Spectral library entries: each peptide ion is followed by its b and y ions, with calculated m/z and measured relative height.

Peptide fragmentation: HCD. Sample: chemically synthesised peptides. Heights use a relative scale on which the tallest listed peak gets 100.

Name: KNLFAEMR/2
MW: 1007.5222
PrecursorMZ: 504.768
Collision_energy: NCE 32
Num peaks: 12
175.1190 10 y1
243.1452 8 b2
306.1594 32 y2
356.2292 6 b3
435.2020 6 y3
503.2976 3 b4
506.2391 29 y4
574.3348 1 b5
653.3076 58 y5
703.3774 4 b6
766.3916 62 y6
880.4346 100 y7

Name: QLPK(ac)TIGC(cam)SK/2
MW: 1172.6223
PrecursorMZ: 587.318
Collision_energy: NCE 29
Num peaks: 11
147.1128 3 y1
234.1448 3 y2
242.1499 9 b2
394.1755 2 y3
451.1969 10 y4
466.7471 100 y8^2
523.2892 1 y9^2
564.2810 5 y5
665.3287 15 y6
835.4342 4 y7
932.4870 50 y8

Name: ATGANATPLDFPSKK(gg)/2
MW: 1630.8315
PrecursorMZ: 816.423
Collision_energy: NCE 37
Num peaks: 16
173.0921 7 b2
230.1135 10 b3
261.1557 3 y1
301.1506 6 b4
389.2507 22 y2
415.1936 11 b5
476.2827 15 y3
523.2875 2 y8^2
573.3355 100 y4
587.2784 2 b7
720.4039 45 y5
835.4308 14 y6
948.5149 6 y7
1045.5676 54 y8
1146.6154 8 y9
1217.6525 3 y10

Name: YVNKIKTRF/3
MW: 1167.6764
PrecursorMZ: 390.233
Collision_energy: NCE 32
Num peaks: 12
166.0863 8 y1
263.1390 5 b2
276.1686 5 y4^2
322.1874 5 y2
396.7581 22 y6^2
423.2350 35 y3
453.7796 45 y7^2
503.3138 32 y8^2
551.3300 100 y4
664.4141 98 y5
792.5090 20 y6
906.5519 2 y7

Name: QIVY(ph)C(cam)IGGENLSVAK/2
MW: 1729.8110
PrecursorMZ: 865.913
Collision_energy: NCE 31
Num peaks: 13
147.1128 12 y1
218.1499 24 y2
242.1499 25 b2
404.2504 12 y4
517.3344 4 y5
584.2480 6 b4
631.3774 12 y6
817.4414 19 y8
874.4629 100 y9
987.5469 26 y10
1147.5776 32 y11
1390.6073 28 y12
1489.6757 18 y13

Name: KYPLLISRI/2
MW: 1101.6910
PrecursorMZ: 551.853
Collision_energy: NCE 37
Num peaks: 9
132.1019 2 y1
292.1656 6 b2
375.2350 8 y3
406.2737 7 y7^2
488.3191 21 y4
601.4032 37 y5
714.4872 22 y6
811.5400 100 y7
974.6033 11 y8

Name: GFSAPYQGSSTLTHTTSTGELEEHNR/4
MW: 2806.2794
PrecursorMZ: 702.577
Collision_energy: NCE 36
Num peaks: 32
175.1190 32 y1
205.0972 100 b2
213.6140 6 y3^2
289.1619 24 y2
292.1292 86 b3
342.6566 6 y5^2
399.1987 22 y6^2
426.2208 58 y3
492.2307 10 y8^2
542.7545 8 y9^2
555.2634 62 y4
586.2706 8 y10^2
638.3047 6 y17^3
684.3060 72 y5
686.3225 8 y19^3
755.8477 40 y13^2
797.3900 60 y6
806.3715 18 y14^2
868.4038 8 y24^3
913.4374 10 y16^2
926.4326 10 y7
956.9534 8 y17^2
983.4541 56 y8
1028.9801 62 y19^2
1084.5018 84 y9
1093.0094 10 y20^2
1171.5338 48 y10
1174.5411 8 y21^2
1272.5815 60 y11
1373.6292 52 y12
1510.6881 24 y13
1611.7357 18 y14

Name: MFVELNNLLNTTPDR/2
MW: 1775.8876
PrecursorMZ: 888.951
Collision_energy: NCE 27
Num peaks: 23
175.1190 16 y1
279.1162 97 b2
290.1459 5 y2
378.1846 36 b3
387.1987 100 y3
488.2463 43 y4
507.2272 35 b4
589.2940 28 y5
620.3112 16 b5
635.8411 4 y11^2
703.3369 80 y6
734.3542 6 b6
749.8966 4 y13^2
816.4210 85 y7
848.3971 13 b7
929.5051 31 y8
961.4811 17 b8
1043.5480 40 y9
1157.5909 92 y10
1270.6750 49 y11
1289.6559 3 b11
1399.7175 55 y12
1498.7860 23 y13

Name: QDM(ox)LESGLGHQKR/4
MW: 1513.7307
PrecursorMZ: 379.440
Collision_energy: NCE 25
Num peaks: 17
175.1190 15 y1
244.0928 7 b2
284.6693 6 y4^2
294.8350 3 y8^3
303.2139 4 y2
313.1801 25 y5^2
369.7221 15 y6^2
391.1282 28 b3
398.2328 32 y7^2
431.2725 9 y3
441.7488 100 y8^2
504.2122 19 b4
506.2701 7 y9^2
562.8122 1 y10^2
568.3314 5 y4
625.3528 14 y5
633.2549 2 b5

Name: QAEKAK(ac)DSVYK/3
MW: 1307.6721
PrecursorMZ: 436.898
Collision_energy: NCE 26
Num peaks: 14
147.1128 82 y1
310.1761 79 y2
391.2082 18 y6^2
409.2445 23 y3
426.7267 30 y7^2
490.7742 76 y8^2
496.2766 58 y4
528.2776 78 b5
555.2955 63 y9^2
581.7906 7 b10^2
590.8140 54 y10^2
611.3035 100 y5
781.4091 20 y6
852.4462 26 y7

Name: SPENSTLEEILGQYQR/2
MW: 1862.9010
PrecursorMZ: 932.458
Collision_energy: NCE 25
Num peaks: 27
175.1190 12 y1
185.0921 10 b2
303.1775 12 y2
314.1347 17 b3
428.1776 19 b4
466.2408 31 y3
515.2096 14 b5
594.2994 12 y4
616.2573 7 b6
651.3209 100 y5
729.3414 12 b7
764.4050 57 y6
858.3840 12 b8
877.4890 26 y7
888.9418 10 y15^2
987.4266 14 b9
1006.5316 33 y8
1100.5106 17 b10
1135.5742 50 y9
1213.5947 17 b11
1248.6583 26 y10
1270.6161 2 b12
1349.7059 19 y11
1398.6747 5 b13
1436.7380 14 y12
1550.7809 10 y13
1679.8235 5 y14

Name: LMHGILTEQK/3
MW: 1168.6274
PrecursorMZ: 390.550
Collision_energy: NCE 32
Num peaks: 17
147.1128 36 y1
191.5990 2 b3^2
245.1318 2 b2
253.1345 4 y4^2
275.1714 48 y2
382.1907 20 b3
404.2140 17 y3
439.2122 93 b4
463.2587 17 y8^2
505.2617 100 y4
528.7789 3 y9^2
552.2963 67 b5
618.3457 25 y5
665.3803 8 b6
731.4298 4 y6
788.4512 27 y7
925.5101 3 y8